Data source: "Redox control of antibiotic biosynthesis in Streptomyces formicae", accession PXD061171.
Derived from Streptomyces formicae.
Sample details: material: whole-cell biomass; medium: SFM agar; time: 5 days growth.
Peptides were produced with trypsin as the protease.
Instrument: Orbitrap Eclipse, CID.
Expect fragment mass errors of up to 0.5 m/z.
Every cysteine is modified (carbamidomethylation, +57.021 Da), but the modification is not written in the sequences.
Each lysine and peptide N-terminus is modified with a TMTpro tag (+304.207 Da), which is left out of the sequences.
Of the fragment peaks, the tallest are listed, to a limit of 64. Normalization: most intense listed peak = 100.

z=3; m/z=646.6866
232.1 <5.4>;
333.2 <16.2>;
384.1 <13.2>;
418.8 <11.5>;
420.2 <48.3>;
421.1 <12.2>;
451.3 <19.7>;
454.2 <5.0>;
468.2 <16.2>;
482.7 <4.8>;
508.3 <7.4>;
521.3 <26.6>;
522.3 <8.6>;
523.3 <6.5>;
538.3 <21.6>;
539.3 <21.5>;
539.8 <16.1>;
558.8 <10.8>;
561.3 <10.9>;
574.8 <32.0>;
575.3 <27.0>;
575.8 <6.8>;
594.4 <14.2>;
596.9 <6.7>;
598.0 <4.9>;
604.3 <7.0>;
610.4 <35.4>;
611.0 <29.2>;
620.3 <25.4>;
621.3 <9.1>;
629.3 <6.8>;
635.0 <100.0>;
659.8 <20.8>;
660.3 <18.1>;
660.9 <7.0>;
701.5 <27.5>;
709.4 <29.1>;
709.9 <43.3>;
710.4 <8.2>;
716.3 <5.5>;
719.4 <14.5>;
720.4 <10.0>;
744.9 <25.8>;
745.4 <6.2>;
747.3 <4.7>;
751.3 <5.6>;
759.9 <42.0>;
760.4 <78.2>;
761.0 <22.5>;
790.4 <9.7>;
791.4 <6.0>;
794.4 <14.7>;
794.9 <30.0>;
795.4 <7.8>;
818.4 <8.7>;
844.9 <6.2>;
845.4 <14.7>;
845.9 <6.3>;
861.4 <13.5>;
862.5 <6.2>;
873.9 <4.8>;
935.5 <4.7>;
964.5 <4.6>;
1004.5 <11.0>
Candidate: SSEALDGIAAVVTSTGR, 99%
Elemental formula: C75[13C]7H141N21[15N]2O30
Calculated mass: 1937.0390 Da
Precursor mass error: -0.5 ppm
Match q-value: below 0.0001
Source protein: Uncharacterized protein (KY5_6196, A0A291QIB1)
Location: 166-182
Species: Streptomyces formicae
Matched peaks: y2 (232.1); y3 (333.2); y4 (420.2); y5 (521.3); y6 (620.3); y7 (719.4); y8 (790.4); y9 (861.4); b7 (964.5); b9++ (574.8); b10++ (610.4); b11++ (659.8); b12++ (709.4); b13++ (760.4); y7-H2O (701.5); b14-H2O++ (794.4); a2 (451.3); y4 isotope (421.1); y5 isotope (522.3); y6 isotope (621.3); y8 isotope (791.4); y9 isotope (862.5)